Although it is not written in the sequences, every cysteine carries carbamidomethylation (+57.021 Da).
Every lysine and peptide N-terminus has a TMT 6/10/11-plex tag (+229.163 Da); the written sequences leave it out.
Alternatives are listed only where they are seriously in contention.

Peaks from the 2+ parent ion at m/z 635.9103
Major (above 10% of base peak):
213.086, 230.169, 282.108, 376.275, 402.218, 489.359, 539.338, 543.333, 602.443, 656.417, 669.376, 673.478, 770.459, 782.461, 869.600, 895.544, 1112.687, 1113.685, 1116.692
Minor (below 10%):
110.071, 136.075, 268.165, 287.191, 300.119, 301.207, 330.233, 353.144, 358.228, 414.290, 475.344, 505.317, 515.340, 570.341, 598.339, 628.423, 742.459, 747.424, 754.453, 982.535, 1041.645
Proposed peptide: GDPVAILK [almost certain, 99%]
Precursor error: -0.1 ppm
Cleavages seen: 6 of 7
Species: Felis catus
Precursor neutral mass: 1269.806 Da
Residues the ladder does not order: P3-V4
Peak labels:
- 402.22: b2
- 869.60: y6
- 376.28: y1
- 230.17: intact tag
- 489.36: y2
- 669.38: b5
- 782.46: b6
- 673.48: y4
- 213.09: int. DP
- 602.44: y3
- 895.54: b7
- 598.34: b4
- 268.17: int. PVA
- 570.34: a4
- 287.19: b1

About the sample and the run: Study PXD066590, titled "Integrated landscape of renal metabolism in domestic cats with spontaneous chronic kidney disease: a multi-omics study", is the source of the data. This sample is of Felis catus origin. Protease: trypsin. MS instrument: Orbitrap Fusion Lumos.